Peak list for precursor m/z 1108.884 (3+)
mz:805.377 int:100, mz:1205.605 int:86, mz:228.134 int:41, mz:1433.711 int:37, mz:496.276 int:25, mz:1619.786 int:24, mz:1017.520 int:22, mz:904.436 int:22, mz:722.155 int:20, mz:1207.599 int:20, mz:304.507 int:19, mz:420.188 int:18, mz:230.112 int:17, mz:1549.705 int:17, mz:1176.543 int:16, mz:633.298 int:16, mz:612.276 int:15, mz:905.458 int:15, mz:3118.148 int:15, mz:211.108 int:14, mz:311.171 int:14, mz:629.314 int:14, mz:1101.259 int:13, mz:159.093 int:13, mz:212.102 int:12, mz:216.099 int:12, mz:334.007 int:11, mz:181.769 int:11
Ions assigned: y14 2+ 805.377 | b2 +LN 228.134 | b6 629.314 | b2-NH3 211.108
Peptide candidates:
- LNINSSPDEHEPLLRREQQAGHDEGVLDR | tentative, 60%
- none of these | tentative, 40%
Measured neutral mass: 3323.630 Da

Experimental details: Source species: Homo sapiens. Sample details: material: cells; extract: streptavidin pull-down of biotinylated proteins. Enzymatic digestion was performed using trypsin. The instrument in this experiment was Q Exactive HF. These are deconvoluted peaks, so an ion of higher charge, the precursor included, can appear at its 1+ m/z.